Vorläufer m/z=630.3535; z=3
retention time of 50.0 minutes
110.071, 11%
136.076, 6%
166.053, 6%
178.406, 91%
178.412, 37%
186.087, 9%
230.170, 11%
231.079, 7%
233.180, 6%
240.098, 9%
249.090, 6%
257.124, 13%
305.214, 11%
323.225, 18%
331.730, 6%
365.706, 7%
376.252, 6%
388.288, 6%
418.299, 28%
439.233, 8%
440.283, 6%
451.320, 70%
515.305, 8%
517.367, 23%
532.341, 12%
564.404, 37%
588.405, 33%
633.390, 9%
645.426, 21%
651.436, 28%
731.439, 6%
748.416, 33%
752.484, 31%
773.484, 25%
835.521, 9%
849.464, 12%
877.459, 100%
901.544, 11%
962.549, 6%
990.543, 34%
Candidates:
* [TMTpro]-INTDEIM[Oxidation]TSLK[TMTpro]	99%
Modified residues: a TMTpro tag on the N-terminus, oxidation on M7 and a TMTpro tag on K11 | Precursor mass error: -4.5 ppm | Matched intensity: 53% | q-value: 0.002 | Taxon: Homo sapiens | Measured neutral mass: 1888.039 Da | Order not fixed by the main ion series: none
Peaks accounted for: M[Oxidation]T-H2O internal at 231.079, M[Oxidation]T internal at 249.090, intact tag at 305.214, b1 at 418.299, y1 at 451.320, b2 at 532.341, y2 at 564.404, b3 at 633.390, y3 at 651.436, b4 at 748.416, y4 at 752.484, y5-CH4SO at 835.521, a5 at 849.464, b5 at 877.459, a6 at 962.549, b6 at 990.543

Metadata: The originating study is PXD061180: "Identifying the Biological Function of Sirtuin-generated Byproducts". Sample: Homo sapiens. The sample: strain: HCT116; material: cell lysate; extract: soluble fraction after 48-58 °C heat gradient; multiplexed treatments: water control, O-acetyl-ADP-ribose, ADP-ribose, nicotinamide, NAD, AMP (1 mM each). Protease used: trypsin. Run on Orbitrap Fusion Lumos, fragmented with HCD.